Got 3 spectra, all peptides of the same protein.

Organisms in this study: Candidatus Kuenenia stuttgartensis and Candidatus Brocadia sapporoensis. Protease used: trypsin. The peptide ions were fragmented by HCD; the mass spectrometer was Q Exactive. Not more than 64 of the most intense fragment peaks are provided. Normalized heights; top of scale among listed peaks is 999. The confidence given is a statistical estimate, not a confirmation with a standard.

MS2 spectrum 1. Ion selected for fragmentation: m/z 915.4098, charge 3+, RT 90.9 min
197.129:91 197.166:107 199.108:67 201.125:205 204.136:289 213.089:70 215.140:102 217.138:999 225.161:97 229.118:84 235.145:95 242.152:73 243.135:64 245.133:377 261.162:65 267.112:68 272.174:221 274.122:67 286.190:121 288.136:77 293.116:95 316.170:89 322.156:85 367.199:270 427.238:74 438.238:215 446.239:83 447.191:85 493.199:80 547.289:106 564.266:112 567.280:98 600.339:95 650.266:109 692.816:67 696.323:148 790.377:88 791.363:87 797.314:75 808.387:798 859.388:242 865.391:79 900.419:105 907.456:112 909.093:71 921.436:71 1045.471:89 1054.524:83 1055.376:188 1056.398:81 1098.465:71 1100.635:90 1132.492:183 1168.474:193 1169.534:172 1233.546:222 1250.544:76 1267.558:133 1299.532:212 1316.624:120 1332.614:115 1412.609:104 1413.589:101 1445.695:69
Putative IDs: {"LMADSEQEHEEIVTSWYEEAYGK": "99%"}
Peaks accounted for: VT internal 201.125; y2 204.136; EI-CO internal 215.140; a2 217.138; EI internal 243.135; b2 245.133; EH internal 267.112; SW internal 274.122; YE internal 293.116; b3 316.170; y3 367.199; y4 438.238; YEEA internal 493.199; y5 567.280; b11(2+) 650.266; y6 696.323; y7 859.388; y8 1045.471; y9 1132.492; y10 1233.546; y21(2+) 1250.544; b11 1299.532; y11 1332.614; b12 1412.609; y12 1445.695

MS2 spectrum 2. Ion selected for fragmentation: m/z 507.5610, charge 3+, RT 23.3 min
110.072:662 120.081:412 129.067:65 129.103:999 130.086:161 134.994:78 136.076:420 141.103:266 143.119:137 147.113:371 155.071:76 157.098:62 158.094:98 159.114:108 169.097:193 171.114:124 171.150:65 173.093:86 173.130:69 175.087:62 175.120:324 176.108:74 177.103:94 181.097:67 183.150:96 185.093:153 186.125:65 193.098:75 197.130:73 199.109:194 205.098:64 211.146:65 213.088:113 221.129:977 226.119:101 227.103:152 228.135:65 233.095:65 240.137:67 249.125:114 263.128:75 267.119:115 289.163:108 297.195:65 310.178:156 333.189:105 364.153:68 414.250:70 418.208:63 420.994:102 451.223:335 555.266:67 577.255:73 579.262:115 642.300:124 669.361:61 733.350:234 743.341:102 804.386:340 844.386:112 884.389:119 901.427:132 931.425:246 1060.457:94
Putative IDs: {"TFDPESTTSHENR": "99%"}
Peaks accounted for: imm H 110.072; imm F 120.081; y1-NH3 158.094; y1 175.120; a2 221.129; b2 249.125; y2 289.163; b3 364.153; y3 418.208; y4 555.266; y10(2+) 579.262; y5 642.300; y6 743.341; y7 844.386; y8 931.425; y9 1060.457

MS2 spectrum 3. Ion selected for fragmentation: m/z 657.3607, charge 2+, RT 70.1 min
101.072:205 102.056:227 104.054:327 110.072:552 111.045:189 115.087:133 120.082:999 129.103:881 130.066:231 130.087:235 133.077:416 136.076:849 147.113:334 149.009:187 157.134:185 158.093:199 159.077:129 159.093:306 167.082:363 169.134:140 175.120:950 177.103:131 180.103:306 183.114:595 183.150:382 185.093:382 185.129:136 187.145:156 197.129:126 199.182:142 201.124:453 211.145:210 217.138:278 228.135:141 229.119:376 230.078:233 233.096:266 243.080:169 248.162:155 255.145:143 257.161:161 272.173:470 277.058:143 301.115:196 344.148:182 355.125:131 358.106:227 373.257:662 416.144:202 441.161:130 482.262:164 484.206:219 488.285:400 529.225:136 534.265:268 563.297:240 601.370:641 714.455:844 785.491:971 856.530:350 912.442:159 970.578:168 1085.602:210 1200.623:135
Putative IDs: {"LDDNAALIDVVR": "99%"}
Peaks accounted for: y1-NH3 158.093; y1 175.120; a2 201.124; b2 229.119; y2-NH3 257.161; DNA internal 301.115; b3 344.148; y3 373.257; DDNA internal 416.144; b4-NH3 441.161; y4 488.285; b5 529.225; y5 601.370; y6 714.455; y7 785.491; y8 856.530; y9 970.578; y10 1085.602; y11 1200.623

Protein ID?
Rubrerythrin diiron-binding domain-containing protein (KsCSTR_03200, Q1PY01, Kuenenia stuttgartiensis).

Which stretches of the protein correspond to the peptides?
LMADSEQEHEEIVTSWYEEAYGK (45-67), TFDPESTTSHENR (68-80), LDDNAALIDVVR (86-97).

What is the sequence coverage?
The peptides include 48 of the 163 residues of the protein (29%).